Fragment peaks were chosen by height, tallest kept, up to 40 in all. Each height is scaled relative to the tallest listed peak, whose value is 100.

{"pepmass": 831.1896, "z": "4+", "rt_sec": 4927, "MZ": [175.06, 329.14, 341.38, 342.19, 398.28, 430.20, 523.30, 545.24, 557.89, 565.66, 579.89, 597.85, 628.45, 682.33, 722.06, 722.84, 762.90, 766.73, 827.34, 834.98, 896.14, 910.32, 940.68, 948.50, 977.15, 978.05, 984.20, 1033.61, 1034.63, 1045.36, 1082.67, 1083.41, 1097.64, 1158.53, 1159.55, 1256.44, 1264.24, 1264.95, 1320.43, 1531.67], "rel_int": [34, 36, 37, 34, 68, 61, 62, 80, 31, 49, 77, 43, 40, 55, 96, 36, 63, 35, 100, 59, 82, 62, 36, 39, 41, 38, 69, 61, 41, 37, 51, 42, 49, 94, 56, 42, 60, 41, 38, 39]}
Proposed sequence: LKEREEFLLPIYHQVAVQFADLHDTPGR, probability 50% / LKEREEFLIPIYHQVAVQFADLHDTPGR, probability 50%
I/L variants: identical fragment masses.
Precursor neutral mass: 3320.729 Da
Peak assignments, taking the likeliest candidate: 175.06 [y1]; 329.14 [y3]; 398.28 [y7^2+]; 430.20 [y4]; 523.30 [b8^2+]; 545.24 [y5]; 579.89 [b9^2+]; 597.85 [y16^3+]; 628.45 [b10^2+]; 682.33 [y6]; 722.06 [y19^3+]; 827.34 [y15^2+]; 834.98 [b13^2+]; 896.14 [y16^2+]; 910.32 [y8]; 948.50 [b15^2+]; 984.20 [b16^2+]; 1033.61 [b17^2+]; 1045.36 [b8]; 1082.67 [y19^2+]; 1097.64 [b18^2+]; 1158.53 [b9]; 1159.55 [b9 13C]; 1256.44 [y11]; 1264.24 [b21^2+]; 1531.67 [b12]

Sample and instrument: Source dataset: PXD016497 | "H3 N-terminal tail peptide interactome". Sample species: Xenopus laevis. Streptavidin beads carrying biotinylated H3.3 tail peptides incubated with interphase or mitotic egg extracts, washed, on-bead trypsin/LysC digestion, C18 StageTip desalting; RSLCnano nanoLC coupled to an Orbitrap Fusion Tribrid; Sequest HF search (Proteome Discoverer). Protease used: trypsin. Fragmentation by HCD. MS2 resolution: low (0.5 m/z tolerance).